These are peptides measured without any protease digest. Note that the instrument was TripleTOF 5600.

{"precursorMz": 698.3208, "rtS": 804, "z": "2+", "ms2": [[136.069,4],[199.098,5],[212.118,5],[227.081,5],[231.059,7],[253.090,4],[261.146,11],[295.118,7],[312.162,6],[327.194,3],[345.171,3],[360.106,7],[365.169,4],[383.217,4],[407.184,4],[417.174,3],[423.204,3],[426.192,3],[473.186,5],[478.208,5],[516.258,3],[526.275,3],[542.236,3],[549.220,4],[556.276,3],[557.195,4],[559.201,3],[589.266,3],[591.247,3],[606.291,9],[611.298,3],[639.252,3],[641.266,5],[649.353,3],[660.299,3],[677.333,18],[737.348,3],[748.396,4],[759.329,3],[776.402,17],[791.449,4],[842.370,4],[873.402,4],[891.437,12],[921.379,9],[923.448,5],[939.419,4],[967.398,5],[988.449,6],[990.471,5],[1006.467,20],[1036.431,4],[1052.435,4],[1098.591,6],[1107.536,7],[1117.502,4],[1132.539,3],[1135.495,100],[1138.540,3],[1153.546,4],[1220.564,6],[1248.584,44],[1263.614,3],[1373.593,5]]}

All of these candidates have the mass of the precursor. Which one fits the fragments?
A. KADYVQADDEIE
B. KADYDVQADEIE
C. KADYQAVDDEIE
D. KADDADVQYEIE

The answer is C, KADYQAVDDEIE.

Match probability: 99%
Marked peaks: 1135.495 -> b10, 1248.584 -> b11, 1006.467 -> b9, 677.333 -> b6, 776.402 -> b7, 891.437 -> b8, 261.146 -> y2, 606.291 -> b5, 231.059 -> internal DD, 360.106 -> internal DDE, 988.449 -> b9-H2O, 473.186 -> internal DDEI, 1117.502 -> b10-H2O, 873.402 -> b8-H2O, 748.396 -> a7, 660.299 -> b6-NH3, 589.266 -> b5-NH3